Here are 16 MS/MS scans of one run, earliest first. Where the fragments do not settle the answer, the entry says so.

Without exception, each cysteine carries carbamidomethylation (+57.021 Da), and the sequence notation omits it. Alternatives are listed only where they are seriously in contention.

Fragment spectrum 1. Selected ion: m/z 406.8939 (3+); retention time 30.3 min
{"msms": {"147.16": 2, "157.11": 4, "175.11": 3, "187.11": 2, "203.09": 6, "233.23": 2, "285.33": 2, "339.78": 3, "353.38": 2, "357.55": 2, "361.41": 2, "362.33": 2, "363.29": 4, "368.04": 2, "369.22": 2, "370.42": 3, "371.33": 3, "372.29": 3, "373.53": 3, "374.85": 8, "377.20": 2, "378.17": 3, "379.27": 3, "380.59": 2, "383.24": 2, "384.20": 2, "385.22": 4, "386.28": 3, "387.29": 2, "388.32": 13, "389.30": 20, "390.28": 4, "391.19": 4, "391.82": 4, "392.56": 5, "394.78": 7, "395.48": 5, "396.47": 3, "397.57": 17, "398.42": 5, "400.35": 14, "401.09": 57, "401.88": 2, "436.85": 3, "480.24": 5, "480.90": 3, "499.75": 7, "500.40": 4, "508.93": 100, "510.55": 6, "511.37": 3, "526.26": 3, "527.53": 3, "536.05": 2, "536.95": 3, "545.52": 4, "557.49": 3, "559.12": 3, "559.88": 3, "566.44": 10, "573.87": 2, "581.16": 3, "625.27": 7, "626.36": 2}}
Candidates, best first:
1) SDGSGKAKEVLK (0.90)
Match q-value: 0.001; Residues the ladder does not order: G3-L11
Assigned peaks:
* 147.16 = y1
* 508.93 = y10++
* 566.44 = y11++
* 203.09 = b2
* 401.09 = precursor-H2O+++

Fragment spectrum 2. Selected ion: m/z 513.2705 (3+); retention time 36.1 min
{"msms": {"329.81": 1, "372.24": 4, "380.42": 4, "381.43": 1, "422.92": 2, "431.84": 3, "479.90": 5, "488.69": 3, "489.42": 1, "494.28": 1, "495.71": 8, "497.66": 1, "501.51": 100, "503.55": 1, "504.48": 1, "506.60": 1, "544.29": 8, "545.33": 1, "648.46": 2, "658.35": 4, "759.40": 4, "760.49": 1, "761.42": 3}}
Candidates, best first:
1) EIIHQSATNPNSVK (0.90)
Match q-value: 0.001; Residues the ladder does not order: E1-A7, P10-K14
Assigned peaks:
* 544.29 = y5
* 658.35 = y6
* 759.40 = y7
* 380.42 = y7++
* 761.42 = b7-H2O
* 431.84 = b8-H2O++
* 545.33 = y5 13C
* 760.49 = y7 13C

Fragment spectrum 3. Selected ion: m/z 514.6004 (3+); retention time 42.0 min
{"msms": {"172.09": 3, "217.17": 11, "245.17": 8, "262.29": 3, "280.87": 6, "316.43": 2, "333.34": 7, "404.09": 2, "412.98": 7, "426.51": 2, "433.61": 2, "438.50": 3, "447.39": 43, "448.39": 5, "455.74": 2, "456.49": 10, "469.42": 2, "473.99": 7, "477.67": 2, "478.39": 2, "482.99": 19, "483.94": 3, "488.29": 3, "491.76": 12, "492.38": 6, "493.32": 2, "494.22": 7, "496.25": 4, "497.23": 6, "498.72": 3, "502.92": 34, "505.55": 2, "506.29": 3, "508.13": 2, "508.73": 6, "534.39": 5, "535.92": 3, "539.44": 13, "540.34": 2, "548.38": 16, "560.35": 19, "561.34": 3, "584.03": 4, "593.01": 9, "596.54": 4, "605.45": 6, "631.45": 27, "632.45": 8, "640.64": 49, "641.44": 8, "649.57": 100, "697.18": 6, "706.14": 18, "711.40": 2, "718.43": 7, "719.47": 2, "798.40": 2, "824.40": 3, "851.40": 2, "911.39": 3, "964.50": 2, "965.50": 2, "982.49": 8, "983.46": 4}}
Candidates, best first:
1) MIINHNTSAINASR (0.99)
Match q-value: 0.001; Residues the ladder does not order: H5-T7, S13-R14
Assigned peaks:
* 262.29 = y2
* 333.34 = y3
* 447.39 = y4
* 560.35 = y5
* 631.45 = y6
* 718.43 = y7
* 535.92 = y10++
* 593.01 = y11++
* 649.57 = y12++
* 706.14 = y13++
* 245.17 = b2
* 824.40 = b7
* 911.39 = b8
* 456.49 = b8++
* 982.49 = b9
* 491.76 = b9++
* 548.38 = b10++
* 605.45 = b11++
* 964.50 = b9-H2O
* 482.99 = b9-H2O++
* 539.44 = b10-H2O++
* 217.17 = a2
* 640.64 = b12++ or y12-H2O++
* 448.39 = y4 13C
* 561.34 = y5 13C
* 632.45 = y6 13C
* 719.47 = y7 13C
* 983.46 = b9 13C

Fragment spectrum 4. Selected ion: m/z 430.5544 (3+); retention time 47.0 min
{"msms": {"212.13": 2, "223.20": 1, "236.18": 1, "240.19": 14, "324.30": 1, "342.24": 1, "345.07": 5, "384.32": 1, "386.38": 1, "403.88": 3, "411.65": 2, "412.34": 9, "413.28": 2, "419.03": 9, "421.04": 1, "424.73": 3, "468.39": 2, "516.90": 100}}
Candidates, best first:
1) EQPENLFREK (0.85)
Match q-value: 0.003; Residues the ladder does not order: E1-Q2, P3-E4, N5-K10
Assigned peaks:
* 403.88 = y6++
* 516.90 = y8++
* 345.07 = y8+++
* 240.19 = b2-H2O
* 424.73 = precursor-H2O+++

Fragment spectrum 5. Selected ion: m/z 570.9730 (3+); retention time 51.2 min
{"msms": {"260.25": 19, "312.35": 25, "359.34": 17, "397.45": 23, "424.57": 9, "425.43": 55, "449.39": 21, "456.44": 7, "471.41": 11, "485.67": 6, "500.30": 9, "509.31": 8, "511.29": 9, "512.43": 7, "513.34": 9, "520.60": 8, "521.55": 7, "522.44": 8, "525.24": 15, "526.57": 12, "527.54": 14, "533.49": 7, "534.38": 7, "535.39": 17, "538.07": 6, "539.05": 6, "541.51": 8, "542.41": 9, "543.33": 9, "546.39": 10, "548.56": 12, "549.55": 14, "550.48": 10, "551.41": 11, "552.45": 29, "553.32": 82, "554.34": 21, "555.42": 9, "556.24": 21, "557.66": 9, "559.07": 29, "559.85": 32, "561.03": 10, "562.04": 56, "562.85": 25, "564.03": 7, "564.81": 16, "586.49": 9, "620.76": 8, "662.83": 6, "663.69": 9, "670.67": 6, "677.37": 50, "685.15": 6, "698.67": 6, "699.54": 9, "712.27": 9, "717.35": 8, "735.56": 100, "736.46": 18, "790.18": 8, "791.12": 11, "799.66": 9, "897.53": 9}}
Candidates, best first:
1) LQGQLGDGKDIDIPNK (0.80)
Assigned peaks:
* 471.41 = y4
* 699.54 = y6
* 500.30 = y9++
* 735.56 = y14++
* 799.66 = y15++
* 533.49 = y15+++
* 712.27 = b7
* 897.53 = b9
* 449.39 = b9++
* 620.76 = b12++
* 677.37 = b13++
* 522.44 = b5-H2O
* 586.49 = y11++ or y5

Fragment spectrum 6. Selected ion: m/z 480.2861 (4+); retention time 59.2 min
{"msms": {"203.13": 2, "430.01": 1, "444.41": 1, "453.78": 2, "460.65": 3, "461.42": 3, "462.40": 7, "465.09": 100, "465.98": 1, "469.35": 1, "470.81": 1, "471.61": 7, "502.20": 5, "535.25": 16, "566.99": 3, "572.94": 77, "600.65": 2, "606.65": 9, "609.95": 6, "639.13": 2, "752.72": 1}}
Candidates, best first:
1) TTLVVKEGTVTLSKNISK (0.90)
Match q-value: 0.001; Residues the ladder does not order: V5-K6, E7-T9, V10-K18
Assigned peaks:
* 639.13 = y12++
* 502.20 = y14+++
* 535.25 = y15+++
* 572.94 = y16+++
* 606.65 = y17+++
* 465.09 = b9++

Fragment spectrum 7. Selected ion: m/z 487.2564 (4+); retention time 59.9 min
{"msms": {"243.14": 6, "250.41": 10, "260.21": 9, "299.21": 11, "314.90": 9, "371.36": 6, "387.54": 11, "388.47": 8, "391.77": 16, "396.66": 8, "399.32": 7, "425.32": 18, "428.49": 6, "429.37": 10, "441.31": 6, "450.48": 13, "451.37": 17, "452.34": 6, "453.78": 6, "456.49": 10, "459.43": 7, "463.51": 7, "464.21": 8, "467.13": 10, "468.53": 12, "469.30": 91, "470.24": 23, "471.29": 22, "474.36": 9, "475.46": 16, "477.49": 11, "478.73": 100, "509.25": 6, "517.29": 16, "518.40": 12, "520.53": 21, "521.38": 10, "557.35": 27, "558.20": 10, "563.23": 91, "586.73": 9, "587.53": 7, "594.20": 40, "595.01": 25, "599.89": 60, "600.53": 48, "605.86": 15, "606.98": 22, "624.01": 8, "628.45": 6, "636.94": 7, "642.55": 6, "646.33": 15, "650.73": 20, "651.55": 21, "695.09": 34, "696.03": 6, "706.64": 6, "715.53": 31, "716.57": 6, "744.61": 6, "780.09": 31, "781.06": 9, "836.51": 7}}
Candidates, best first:
1) MQKAVSEHEFIEEIKK (0.99)
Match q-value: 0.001; Residues the ladder does not order: K3-A4, E13-I14
Assigned peaks:
* 517.29 = y4
* 646.33 = y5
* 453.78 = y7++
* 586.73 = y9++
* 391.77 = y9+++
* 651.55 = y10++
* 695.09 = y11++
* 744.61 = y12++
* 563.23 = y14+++
* 605.86 = y15+++
* 260.21 = b2
* 459.43 = b4
* 456.49 = b8++
* 594.20 = b10++
* 650.73 = b11++
* 715.53 = b12++
* 477.49 = b12+++
* 836.51 = b14++
* 243.14 = b2-NH3
* 441.31 = b4-H2O
* 780.09 = y13++ or b13++

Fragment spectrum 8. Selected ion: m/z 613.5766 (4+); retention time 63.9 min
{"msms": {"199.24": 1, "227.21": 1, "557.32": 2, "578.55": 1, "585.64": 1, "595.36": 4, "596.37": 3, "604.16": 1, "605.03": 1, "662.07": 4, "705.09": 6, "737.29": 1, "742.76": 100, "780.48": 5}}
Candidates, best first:
1) IILENDQNKDLACPPKIDINK (0.75)
Assigned peaks:
* 662.07 = y17+++
* 705.09 = y18+++
* 742.76 = y19+++
* 780.48 = y20+++
* 227.21 = b2

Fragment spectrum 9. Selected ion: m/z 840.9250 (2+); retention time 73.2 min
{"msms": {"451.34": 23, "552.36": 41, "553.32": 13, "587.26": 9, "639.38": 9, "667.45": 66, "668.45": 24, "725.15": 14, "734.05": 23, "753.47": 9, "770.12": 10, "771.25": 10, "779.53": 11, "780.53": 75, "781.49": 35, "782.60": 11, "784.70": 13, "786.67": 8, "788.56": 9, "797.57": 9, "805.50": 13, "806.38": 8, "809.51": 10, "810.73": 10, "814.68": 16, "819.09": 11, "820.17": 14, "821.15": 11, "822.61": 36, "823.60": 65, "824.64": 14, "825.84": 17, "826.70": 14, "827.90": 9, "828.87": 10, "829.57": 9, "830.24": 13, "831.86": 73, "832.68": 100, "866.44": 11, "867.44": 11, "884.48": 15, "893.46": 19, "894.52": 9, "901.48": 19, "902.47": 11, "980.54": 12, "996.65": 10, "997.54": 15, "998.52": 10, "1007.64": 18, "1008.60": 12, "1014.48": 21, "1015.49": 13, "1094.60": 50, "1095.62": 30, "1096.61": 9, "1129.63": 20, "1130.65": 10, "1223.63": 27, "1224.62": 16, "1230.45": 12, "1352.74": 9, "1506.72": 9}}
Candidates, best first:
1) ITNEESNLLDTYIR (0.99)
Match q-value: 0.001; Residues the ladder does not order: Y12-I13
Assigned peaks:
* 451.34 = y3
* 552.36 = y4
* 667.45 = y5
* 780.53 = y6
* 893.46 = y7
* 1007.64 = y8
* 1094.60 = y9
* 1223.63 = y10
* 1352.74 = y11
* 734.05 = y12++
* 784.70 = y13++
* 587.26 = b5
* 901.48 = b8
* 1014.48 = b9
* 1129.63 = b10
* 1506.72 = b13
* 884.48 = b8-NH3
* 997.54 = b9-NH3
* 831.86 = precursor-H2O++
* 553.32 = y4 13C
* 668.45 = y5 13C
* 781.49 = y6 13C
* 894.52 = y7 13C
* 902.47 = b8 13C
* 998.52 = b9-NH3 13C
* 1008.60 = y8 13C
* 1015.49 = b9 13C
* 1095.62 = y9 13C
* 1130.65 = b10 13C
* 1224.62 = y10 13C

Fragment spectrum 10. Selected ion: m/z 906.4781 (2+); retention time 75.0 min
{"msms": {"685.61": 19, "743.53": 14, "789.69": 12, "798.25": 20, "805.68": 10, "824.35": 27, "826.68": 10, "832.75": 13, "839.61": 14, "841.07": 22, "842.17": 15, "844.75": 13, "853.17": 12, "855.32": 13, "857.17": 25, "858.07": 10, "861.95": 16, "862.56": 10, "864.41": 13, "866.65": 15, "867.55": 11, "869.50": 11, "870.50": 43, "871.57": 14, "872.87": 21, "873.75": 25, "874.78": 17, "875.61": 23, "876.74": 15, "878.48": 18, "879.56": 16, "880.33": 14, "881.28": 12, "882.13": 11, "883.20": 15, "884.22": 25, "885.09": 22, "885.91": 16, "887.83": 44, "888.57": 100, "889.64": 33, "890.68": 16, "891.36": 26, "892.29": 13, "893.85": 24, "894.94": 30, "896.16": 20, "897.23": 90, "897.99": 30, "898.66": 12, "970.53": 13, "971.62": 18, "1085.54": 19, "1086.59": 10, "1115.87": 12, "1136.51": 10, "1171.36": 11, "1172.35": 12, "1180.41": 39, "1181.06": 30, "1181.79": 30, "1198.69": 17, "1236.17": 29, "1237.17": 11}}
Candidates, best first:
1) [Gln->pyro-Glu]-QTTEGNLNEVEKVLVR (0.90)
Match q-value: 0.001; Residues the ladder does not order: Q1-N6, E11-R16
Assigned peaks:
* 743.53 = y6
* 971.62 = y8
* 1085.54 = y9
* 1198.69 = y10
* 970.53 = b9
* 897.23 = precursor-H2O++
* 1086.59 = y9 13C

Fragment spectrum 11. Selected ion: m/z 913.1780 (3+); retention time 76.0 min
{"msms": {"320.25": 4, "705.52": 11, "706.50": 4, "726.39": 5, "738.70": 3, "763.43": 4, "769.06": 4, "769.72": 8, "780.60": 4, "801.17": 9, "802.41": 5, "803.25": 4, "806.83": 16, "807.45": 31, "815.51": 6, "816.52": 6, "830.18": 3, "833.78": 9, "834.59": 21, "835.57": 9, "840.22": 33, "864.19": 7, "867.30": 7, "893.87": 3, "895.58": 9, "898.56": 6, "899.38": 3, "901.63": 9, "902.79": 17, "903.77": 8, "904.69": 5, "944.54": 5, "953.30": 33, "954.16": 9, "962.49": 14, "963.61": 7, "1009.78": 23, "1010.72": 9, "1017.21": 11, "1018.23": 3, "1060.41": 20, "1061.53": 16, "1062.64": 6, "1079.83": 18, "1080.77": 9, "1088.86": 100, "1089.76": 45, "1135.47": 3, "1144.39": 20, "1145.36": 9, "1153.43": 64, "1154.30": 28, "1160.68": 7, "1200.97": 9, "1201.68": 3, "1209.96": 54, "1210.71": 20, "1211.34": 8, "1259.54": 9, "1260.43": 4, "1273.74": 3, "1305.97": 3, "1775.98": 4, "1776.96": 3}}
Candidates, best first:
1) GYVLEGTLTAEKTTLVVKEGTVTLSK (0.99)
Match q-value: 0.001; Residues the ladder does not order: G1-Y2, E11-K12, G20-K26
Assigned peaks:
* 705.52 = y7
* 834.59 = y8
* 962.49 = y9
* 1160.68 = y11
* 1273.74 = y12
* 738.70 = y14++
* 867.30 = y16++
* 902.79 = y17++
* 953.30 = y18++
* 1009.78 = y19++
* 1060.41 = y20++
* 1088.86 = y21++
* 726.39 = y21+++
* 1153.43 = y22++
* 1209.96 = y23++
* 806.83 = y23+++
* 1259.54 = y24++
* 840.22 = y24+++
* 320.25 = b3
* 1775.98 = b17
* 1017.21 = b19++
* 1079.83 = y21-H2O++
* 1144.39 = y22-H2O++
* 1200.97 = y23-H2O++
* 815.51 = b8-H2O
* 780.60 = b15-H2O++
* 706.50 = y7 13C
* 835.57 = y8 13C
* 963.61 = y9 13C
* 1776.96 = b17 13C

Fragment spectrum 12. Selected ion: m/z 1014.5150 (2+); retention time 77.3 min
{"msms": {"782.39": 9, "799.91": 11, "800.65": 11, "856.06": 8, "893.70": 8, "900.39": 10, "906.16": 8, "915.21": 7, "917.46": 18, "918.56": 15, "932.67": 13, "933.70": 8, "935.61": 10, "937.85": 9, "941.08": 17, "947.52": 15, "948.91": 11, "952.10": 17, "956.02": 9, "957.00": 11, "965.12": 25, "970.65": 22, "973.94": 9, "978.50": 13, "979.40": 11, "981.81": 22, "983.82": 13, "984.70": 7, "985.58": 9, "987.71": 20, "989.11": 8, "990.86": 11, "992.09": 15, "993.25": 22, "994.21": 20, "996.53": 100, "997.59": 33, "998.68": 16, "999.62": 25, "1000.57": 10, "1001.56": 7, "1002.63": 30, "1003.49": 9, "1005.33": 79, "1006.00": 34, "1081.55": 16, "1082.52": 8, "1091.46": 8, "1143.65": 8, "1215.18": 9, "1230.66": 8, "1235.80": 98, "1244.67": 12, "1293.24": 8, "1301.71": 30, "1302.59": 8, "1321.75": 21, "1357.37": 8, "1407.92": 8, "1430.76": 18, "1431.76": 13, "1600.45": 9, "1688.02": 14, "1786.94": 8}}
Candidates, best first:
1) QIVSGLEGYYTEEELLGK (0.90)
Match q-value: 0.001; Residues the ladder does not order: Q1-I2, S4-L6, T11-K18
Assigned peaks:
* 918.56 = y8
* 1081.55 = y9
* 1244.67 = y10
* 1301.71 = y11
* 1430.76 = y12
* 1688.02 = y15
* 1786.94 = y16
* 947.52 = b9
* 1005.33 = precursor-H2O++
* 1082.52 = y9 13C
* 1302.59 = y11 13C
* 1431.76 = y12 13C

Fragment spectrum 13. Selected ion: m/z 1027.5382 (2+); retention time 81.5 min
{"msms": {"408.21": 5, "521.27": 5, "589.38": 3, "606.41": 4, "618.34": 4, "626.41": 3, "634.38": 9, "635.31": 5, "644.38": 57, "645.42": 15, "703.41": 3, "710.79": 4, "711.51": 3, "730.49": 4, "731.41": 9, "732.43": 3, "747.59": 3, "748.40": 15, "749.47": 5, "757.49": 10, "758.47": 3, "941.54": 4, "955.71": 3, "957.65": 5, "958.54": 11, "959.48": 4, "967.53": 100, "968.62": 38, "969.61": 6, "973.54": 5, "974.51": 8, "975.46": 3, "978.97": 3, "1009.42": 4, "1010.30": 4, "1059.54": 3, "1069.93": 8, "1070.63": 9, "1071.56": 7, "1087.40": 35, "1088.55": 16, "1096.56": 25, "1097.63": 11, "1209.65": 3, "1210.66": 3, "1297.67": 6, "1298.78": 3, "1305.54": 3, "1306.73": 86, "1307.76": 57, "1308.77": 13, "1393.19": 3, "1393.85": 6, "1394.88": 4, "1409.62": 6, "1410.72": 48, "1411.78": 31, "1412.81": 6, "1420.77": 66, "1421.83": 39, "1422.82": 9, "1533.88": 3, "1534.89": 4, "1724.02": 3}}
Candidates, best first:
1) YEDLINPIEPIIPSESPK (0.99)
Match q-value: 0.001; Residues the ladder does not order: Y1-D3, P10-I11, P13-E15, S16-K18
Assigned peaks:
* 644.38 = y6
* 757.49 = y7
* 967.53 = y9
* 1096.56 = y10
* 1209.65 = y11
* 1306.73 = y12
* 1420.77 = y13
* 710.79 = y13++
* 1533.88 = y14
* 408.21 = b3
* 521.27 = b4
* 634.38 = b5
* 748.40 = b6
* 958.54 = b8
* 1087.40 = b9
* 1297.67 = b11
* 1410.72 = b12
* 1724.02 = b15
* 626.41 = y6-H2O
* 730.49 = b6-H2O
* 731.41 = b6-NH3
* 941.54 = b8-NH3
* 1070.63 = b9-NH3
* 1393.85 = b12-NH3
* 606.41 = a5
* 1059.54 = a9
* 635.31 = b5 13C
* 645.42 = y6 13C
* 732.43 = b6-NH3 13C
* 749.47 = b6 13C
* 758.47 = y7 13C
* 959.48 = b8 13C
* 968.62 = y9 13C
* 1071.56 = b9-NH3 13C
* 1088.55 = b9 13C
* 1097.63 = y10 13C
* 1210.66 = y11 13C
* 1298.78 = b11 13C
* 1307.76 = y12 13C
* 1394.88 = b12-NH3 13C
* 1411.78 = b12 13C
* 1421.83 = y13 13C

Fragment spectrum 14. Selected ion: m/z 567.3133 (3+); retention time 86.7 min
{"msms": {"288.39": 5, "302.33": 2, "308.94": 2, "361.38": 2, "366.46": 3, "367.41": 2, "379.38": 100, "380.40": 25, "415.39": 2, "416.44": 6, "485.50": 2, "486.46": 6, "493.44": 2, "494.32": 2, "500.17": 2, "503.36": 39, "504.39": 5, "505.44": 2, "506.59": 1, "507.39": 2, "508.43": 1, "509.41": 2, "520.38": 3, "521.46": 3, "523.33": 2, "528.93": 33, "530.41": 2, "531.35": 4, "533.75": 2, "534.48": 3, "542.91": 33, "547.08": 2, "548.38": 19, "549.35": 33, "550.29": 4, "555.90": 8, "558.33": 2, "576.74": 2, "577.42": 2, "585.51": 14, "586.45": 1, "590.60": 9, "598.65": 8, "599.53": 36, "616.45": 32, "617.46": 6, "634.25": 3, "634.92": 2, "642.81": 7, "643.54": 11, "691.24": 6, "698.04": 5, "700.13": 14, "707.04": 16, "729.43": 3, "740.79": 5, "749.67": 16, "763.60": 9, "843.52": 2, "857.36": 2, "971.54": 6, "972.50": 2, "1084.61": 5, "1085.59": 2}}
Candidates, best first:
1) SDVLDQAKNILSQIR (0.99)
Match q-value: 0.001; Residues the ladder does not order: S1-D2, Q6-K8
Assigned peaks:
* 288.39 = y2
* 416.44 = y3
* 503.36 = y4
* 616.45 = y5
* 308.94 = y5++
* 843.52 = y7
* 643.54 = y11++
* 700.13 = y12++
* 749.67 = y13++
* 530.41 = b5
* 857.36 = b8
* 971.54 = b9
* 1084.61 = b10
* 542.91 = b10++
* 599.53 = b11++
* 642.81 = b12++
* 707.04 = b13++
* 763.60 = b14++
* 590.60 = b11-H2O++
* 698.04 = b13-H2O++
* 504.39 = y4 13C
* 617.46 = y5 13C
* 972.50 = b9 13C
* 1085.59 = b10 13C

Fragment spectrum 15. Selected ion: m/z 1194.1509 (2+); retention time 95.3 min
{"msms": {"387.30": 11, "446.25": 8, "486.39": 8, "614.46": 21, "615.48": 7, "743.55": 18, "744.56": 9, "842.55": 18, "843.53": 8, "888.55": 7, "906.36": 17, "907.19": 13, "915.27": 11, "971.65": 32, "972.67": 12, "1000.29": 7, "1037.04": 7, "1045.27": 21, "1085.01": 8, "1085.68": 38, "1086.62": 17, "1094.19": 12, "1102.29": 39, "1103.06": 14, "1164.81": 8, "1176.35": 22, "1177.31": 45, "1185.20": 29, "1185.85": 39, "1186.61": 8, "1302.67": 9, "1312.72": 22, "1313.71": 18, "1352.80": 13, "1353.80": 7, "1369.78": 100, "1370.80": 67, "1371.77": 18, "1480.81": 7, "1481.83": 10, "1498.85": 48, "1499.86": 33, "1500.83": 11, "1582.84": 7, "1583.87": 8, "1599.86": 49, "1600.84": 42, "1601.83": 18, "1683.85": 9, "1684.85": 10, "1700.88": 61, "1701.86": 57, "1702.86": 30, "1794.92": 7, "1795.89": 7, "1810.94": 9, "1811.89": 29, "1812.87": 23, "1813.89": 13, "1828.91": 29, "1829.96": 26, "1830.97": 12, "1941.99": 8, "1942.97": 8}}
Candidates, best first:
1) AINFIQTTEGNLNEVEKVLVR (0.99)
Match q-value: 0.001; Residues the ladder does not order: A1-I2, N11-L12, N13-E14, L19-R21
Assigned peaks:
* 387.30 = y3
* 486.39 = y4
* 614.46 = y5
* 743.55 = y6
* 842.55 = y7
* 1085.68 = y9
* 1312.72 = y11
* 1369.78 = y12
* 1498.85 = y13
* 1599.86 = y14
* 1700.88 = y15
* 1828.91 = y16
* 915.27 = y16++
* 1941.99 = y17
* 1045.27 = y18++
* 1102.29 = y19++
* 446.25 = b4
* 1302.67 = b12
* 1352.80 = y12-NH3
* 1480.81 = y13-H2O
* 1481.83 = y13-NH3
* 1582.84 = y14-NH3
* 1683.85 = y15-NH3
* 1810.94 = y16-H2O
* 1811.89 = y16-NH3
* 971.65 = y8 or y17++
* 1185.20 = precursor-H2O++
* 615.48 = y5 13C
* 744.56 = y6 13C
* 843.53 = y7 13C
* 1086.62 = y9 13C
* 1313.71 = y11 13C
* 1353.80 = y12-NH3 13C
* 1370.80 = y12 13C
* 1499.86 = y13 13C
* 1583.87 = y14-NH3 13C
* 1600.84 = y14 13C
* 1684.85 = y15-NH3 13C
* 1701.86 = y15 13C
* 1812.87 = y16-NH3 13C
* 1829.96 = y16 13C
* 1942.97 = y17 13C

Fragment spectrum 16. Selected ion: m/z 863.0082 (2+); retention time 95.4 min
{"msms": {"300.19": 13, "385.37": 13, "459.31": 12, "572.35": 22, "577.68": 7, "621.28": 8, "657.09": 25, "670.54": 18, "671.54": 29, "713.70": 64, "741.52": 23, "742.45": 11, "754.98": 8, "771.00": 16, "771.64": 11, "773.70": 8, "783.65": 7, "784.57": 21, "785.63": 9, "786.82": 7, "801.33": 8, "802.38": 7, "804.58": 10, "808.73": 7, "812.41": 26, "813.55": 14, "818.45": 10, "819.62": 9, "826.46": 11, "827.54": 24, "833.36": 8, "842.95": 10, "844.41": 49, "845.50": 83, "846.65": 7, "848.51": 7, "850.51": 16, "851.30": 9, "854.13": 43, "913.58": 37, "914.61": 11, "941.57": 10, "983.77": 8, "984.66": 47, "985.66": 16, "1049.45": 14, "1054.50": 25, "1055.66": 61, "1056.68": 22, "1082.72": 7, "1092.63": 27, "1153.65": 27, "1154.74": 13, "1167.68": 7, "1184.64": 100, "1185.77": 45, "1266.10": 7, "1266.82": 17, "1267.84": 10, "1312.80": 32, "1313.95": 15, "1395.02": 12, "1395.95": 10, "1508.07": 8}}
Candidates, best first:
1) LADIKEAAELVLQIAK (0.99)
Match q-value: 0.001; Residues the ladder does not order: L1-A2, A15-K16
Assigned peaks:
* 459.31 = y4
* 572.35 = y5
* 671.54 = y6
* 784.57 = y7
* 913.58 = y8
* 984.66 = y9
* 1055.66 = y10
* 1184.64 = y11
* 1312.80 = y12
* 657.09 = y12++
* 713.70 = y13++
* 771.00 = y14++
* 300.19 = b3
* 670.54 = b6
* 741.52 = b7
* 812.41 = b8
* 941.57 = b9
* 1054.50 = b10
* 1153.65 = b11
* 577.68 = b11++
* 1266.82 = b12
* 1395.02 = b13
* 1508.07 = b14
* 1167.68 = y11-NH3
* 385.37 = a4
* 854.13 = precursor-H2O++
* 742.45 = b7 13C
* 785.63 = y7 13C
* 813.55 = b8 13C
* 914.61 = y8 13C
* 985.66 = y9 13C
* 1056.68 = y10 13C
* 1154.74 = b11 13C
* 1185.77 = y11 13C
* 1267.84 = b12 13C
* 1313.95 = y12 13C
* 1395.95 = b13 13C

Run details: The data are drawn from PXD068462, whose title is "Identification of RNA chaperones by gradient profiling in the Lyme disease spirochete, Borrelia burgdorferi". The sample material stems from Borreliella burgdorferi. Gradient profiling of Borrelia burgdorferi lysate on a glycerol gradient to find RNA-binding proteins that co-sediment with small RNAs and nascent mRNAs. Proteins in each gradient fraction of one lysate were identified by label-free LC-MS/MS; candidate proteins were then tested for RNA chaperone activity in vitro. Sample conditions: run type: fraction series; strain: B31-5A4; material: cell lysate; medium: BSK-II medium; extract: glycerol gradient 10-40% fraction; fraction: fraction 1. Cleaved with trypsin. These are CID spectra acquired on LTQ Orbitrap Velos. Expect fragment mass errors of up to 0.5 m/z.